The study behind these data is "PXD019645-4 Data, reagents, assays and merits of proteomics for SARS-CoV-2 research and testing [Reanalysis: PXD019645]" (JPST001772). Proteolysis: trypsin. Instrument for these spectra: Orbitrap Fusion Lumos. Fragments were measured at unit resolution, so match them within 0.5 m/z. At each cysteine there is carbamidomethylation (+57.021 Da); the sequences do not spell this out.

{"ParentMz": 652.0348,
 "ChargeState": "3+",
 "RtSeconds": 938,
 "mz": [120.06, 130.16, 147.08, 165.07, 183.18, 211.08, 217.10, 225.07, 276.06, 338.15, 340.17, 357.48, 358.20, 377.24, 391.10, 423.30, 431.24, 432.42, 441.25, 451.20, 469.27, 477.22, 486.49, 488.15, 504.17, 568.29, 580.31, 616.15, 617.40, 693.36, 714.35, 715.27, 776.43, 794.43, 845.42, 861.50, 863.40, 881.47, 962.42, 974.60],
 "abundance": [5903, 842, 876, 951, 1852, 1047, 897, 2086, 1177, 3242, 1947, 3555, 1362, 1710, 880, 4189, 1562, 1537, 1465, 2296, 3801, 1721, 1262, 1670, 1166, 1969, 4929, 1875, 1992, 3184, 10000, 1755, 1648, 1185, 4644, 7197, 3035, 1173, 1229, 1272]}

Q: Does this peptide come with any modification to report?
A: No reportable modification.

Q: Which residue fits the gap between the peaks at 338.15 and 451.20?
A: The gap comes to 113.05. The residue that fits is leucine or isoleucine (L/I), residue mass 113.08.

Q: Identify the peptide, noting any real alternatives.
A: SHILELTSVIFPIEEVK, 0.99

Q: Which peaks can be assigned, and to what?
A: {"120.06": "imm F", "130.16": "y(1)-NH3", "147.08": "y(1)", "225.07": "b(2)", "338.15": "b(3)", "358.20": "y(3)-NH3 or y(6)^2", "431.24": "y(7)^2", "441.25": "b(8)^2", "451.20": "b(4)", "488.15": "y(8)^2", "504.17": "y(4)", "580.31": "b(5)", "617.40": "y(5)", "693.36": "b(6)", "714.35": "y(6)", "715.27": "y(6) isotope", "776.43": "b(7)-H2O", "794.43": "b(7)", "861.50": "y(7)", "863.40": "b(8)-H2O", "881.47": "b(8)", "974.60": "y(8)"}

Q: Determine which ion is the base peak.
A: m/z 714.35 is y(6): the last 6 residues (PIEEVK), charge 1+.

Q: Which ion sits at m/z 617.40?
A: Peak at m/z 617.40, assigned y(5): the last 5 residues (IEEVK), charge 1+.